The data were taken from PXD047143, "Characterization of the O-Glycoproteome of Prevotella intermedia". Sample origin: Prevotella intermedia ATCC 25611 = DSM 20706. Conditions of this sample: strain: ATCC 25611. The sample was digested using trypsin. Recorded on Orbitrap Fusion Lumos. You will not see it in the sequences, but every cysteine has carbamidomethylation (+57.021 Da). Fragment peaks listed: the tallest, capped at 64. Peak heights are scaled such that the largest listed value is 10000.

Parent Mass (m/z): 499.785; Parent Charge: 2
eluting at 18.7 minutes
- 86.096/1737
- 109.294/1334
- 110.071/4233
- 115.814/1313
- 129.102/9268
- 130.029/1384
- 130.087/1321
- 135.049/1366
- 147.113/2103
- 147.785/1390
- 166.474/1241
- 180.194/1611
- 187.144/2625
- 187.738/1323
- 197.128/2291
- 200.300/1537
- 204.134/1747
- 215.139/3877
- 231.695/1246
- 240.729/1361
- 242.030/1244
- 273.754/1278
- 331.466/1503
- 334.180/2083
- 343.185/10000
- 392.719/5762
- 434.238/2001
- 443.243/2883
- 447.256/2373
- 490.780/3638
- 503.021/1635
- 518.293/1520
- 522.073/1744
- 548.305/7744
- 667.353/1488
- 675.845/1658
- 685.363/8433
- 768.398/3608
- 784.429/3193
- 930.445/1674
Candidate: LTVHTN[Deamidated]KGK [80%]
Ion assignments:
86.10: immonium L/I
110.07: immonium H
129.10: y_1-H2O
130.09: y_1-NH3
147.11: y_1
187.14: a_2
197.13: b_2-H2O
204.13: y_2
215.14: b_2
343.19: y_6++
392.72: y_7++
434.24: y_8-H2O++
443.24: y_8++
447.26: y_4
490.78: parent-H2O++
548.31: y_5
685.36: y_6
784.43: y_7